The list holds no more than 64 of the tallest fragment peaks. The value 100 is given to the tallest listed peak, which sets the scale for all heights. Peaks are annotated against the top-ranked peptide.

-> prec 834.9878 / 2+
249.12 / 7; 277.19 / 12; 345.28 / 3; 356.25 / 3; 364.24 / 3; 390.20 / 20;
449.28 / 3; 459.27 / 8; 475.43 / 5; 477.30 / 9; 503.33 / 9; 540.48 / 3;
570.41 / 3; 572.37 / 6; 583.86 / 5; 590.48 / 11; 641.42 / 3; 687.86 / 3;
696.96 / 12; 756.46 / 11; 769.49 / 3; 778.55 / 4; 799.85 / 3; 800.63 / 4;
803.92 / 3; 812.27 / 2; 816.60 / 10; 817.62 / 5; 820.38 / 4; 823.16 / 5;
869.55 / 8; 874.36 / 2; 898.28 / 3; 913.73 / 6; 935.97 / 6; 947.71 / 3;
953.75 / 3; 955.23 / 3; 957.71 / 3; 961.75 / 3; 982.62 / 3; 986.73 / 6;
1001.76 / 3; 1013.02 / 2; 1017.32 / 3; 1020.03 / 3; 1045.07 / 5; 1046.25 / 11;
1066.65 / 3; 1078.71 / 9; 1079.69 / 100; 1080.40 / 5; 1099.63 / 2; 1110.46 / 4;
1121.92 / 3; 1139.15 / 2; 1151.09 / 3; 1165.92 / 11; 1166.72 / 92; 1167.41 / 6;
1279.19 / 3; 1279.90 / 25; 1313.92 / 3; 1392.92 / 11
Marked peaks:
356.25	y3 +SNK(+8)
570.41	y5 +TL
641.42	y6 +A
756.46	y7 +D
869.55	y8 +L
982.62	y9 +I
1079.69	y10 +P
540.48	y10 2+
1166.72	y11 +S
583.86	y11 2+
1279.90	y12 +I
1392.92	y13 +L
696.96	y13 2+
778.55	y14 2+ +Y
277.19	b2 +LY
390.20	b3 +L
503.33	b4 +I
590.48	b5 +S
800.63	b7 +PI
913.73	b8 +L
1099.63	b10 +DA
1313.92	b12 +TL
572.37	b5-H2O
249.12	a2
475.43	a4
Top hit: LYLISPILDATLSNK(+8)
Confidence in the match: 99%
Mods: a heavy SILAC label on K15 | Calculated monoisotopic mass: 1667.9589 Da | Error: +1.3 ppm | Explained intensity: 68% | Cleavages seen: 11 of 14 | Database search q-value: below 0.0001 | From protein: Esterase-like protein (NWMN_2251, A0A0H3KA53) | Position in protein: 176-190 | Species: Staphylococcus aureus | Measured neutral mass: 1667.961 Da

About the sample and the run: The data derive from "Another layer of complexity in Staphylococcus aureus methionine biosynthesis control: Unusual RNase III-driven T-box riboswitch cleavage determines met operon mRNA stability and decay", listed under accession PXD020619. The origin of the sample is Staphylococcus aureus subsp. aureus str. Newman. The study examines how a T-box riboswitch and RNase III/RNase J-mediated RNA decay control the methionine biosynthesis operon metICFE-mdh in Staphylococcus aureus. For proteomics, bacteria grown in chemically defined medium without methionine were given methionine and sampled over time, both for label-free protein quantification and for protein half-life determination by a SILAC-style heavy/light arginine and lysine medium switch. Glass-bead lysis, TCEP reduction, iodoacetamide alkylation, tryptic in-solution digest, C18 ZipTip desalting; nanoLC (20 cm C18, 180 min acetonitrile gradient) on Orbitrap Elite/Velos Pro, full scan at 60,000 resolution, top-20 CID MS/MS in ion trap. The digestion used trypsin. Ion dissociation was performed by CID. The fragment scans are low resolution (about ±0.5 m/z).